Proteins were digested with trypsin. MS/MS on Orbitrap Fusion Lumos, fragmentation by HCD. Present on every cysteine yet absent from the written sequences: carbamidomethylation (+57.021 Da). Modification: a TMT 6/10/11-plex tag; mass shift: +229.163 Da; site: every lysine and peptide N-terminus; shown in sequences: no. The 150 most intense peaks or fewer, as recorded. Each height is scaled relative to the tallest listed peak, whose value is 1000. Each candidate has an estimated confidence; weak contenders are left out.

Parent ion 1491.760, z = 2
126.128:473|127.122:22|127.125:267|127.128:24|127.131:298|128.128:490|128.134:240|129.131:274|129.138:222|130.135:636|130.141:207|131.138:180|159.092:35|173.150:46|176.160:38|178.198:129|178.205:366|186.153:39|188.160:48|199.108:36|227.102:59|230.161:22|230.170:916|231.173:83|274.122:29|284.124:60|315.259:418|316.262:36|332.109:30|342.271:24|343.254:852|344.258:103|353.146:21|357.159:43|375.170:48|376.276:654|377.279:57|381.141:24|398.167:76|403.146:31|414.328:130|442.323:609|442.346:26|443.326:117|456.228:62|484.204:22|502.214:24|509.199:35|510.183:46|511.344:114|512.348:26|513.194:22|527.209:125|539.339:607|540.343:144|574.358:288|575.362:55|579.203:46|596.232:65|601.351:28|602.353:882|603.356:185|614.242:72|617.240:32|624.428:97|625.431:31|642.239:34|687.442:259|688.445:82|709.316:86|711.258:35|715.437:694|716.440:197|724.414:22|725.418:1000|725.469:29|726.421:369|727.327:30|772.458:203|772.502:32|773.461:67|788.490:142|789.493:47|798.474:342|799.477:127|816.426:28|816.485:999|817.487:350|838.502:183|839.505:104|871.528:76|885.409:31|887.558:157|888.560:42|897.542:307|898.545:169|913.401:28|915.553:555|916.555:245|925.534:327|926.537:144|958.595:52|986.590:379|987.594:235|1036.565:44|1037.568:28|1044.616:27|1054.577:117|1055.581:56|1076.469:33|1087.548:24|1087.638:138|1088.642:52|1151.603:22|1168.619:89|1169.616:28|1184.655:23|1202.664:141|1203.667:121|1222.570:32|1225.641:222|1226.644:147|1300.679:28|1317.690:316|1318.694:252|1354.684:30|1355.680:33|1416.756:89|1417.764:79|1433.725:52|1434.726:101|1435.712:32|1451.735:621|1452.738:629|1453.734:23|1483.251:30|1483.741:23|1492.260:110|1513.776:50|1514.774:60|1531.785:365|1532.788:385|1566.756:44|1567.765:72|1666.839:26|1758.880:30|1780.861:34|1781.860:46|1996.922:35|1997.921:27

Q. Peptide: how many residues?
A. 22 residues long.

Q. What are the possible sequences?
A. LVCLTVATDDVDPEGNESIWYK
Posterior probability: 99%
Alternatives: none close

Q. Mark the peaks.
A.
  725.418 y(3)+
  816.485 b(5)+
  230.170 tag ion
  602.353 b(3)+
  343.254 b(1)+
  715.437 b(4)+
  376.276 y(1)+
  130.135 reporter ion
  1452.738 y(10)+ 13C
  1451.735 y(10)+
  442.323 b(2)+
  539.339 y(2)+
  915.553 b(6)+
  128.128 reporter ion
  126.128 reporter ion
  315.259 a(1)+
  1532.788 b(12)+ 13C
  986.590 b(7)+
  726.421 y(3)+ 13C
  1531.785 b(12)+
  817.487 b(5)+ 13C
  798.474 b(5)-H2O+
  925.534 y(5)+
  1317.690 b(10)+
  897.542 b(6)-H2O+
  127.131 reporter ion
  574.358 a(3)+
  129.131 reporter ion
  127.125 reporter ion
  687.442 a(4)+
  1318.694 b(10)+ 13C
  916.555 b(6)+ 13C
  128.134 reporter ion
  987.594 b(7)+ 13C
  129.138 reporter ion
  1225.641 y(8)+
  130.141 reporter ion
  716.440 b(4)+ 13C
  603.356 b(3)+ 13C
  838.502 y(4)+
  131.138 reporter ion
  898.545 b(6)-H2O+ 13C
  887.558 a(6)+
  1226.644 y(8)+ 13C
  926.537 y(5)+ 13C
  540.343 y(2)+ 13C
  788.490 a(5)+
  1202.664 b(9)+
  1087.638 b(8)+
  414.328 a(2)+
  799.477 b(5)-H2O+ 13C
  527.209 int. PEGNE
  1203.667 b(9)+ 13C
  443.326 b(2)+ 13C
  1054.577 y(6)+
  839.505 y(4)+ 13C
  344.258 b(1)+ 13C
  1168.619 y(7)+
  1416.756 b(11)+
  231.173 tag ion 13C
  688.445 a(4)+ 13C
  1417.764 b(11)+ 13C
  398.167 int. PEGN
  1567.765 y(11)+ 13C
  614.242 int. PEGNES
  284.124 int. PEG
  1514.774 b(12)-H2O+ 13C
  227.102 int. PE
  377.279 y(1)+ 13C
  1055.581 y(6)+ 13C
  575.362 a(3)+ 13C
  1433.725 y(10)-H2O+
  1088.642 b(8)+ 13C
  958.595 a(7)+
  1513.776 b(12)-H2O+
  375.170 int. CLT
  789.493 a(5)+ 13C
  1781.860 y(13)+ 13C
  1036.565 y(6)-H2O+
  1566.756 y(11)+
  357.159 int. CLT-H2O
  888.560 a(6)+ 13C
  316.262 a(1)+ 13C
  199.108 int. PE-CO
  159.092 imm(W)
  1996.922 y(15)+
  1780.861 y(13)+
  1355.680 y(9)+ 13C
  403.146 int. ATDD
  332.109 int. TDD
  1354.684 y(9)+
  1483.251 parent-NH3++
  274.122 int. CL
  1037.568 y(6)-H2O+ 13C
  1169.616 y(7)+ 13C
  1997.921 y(15)+ 13C
  127.128 reporter ion
  1184.655 b(9)-H2O+
  1483.741 parent-NH3++ 13C
  1453.734 y(10)+ 13C2
  127.122 reporter ion
  1151.603 y(7)-NH3+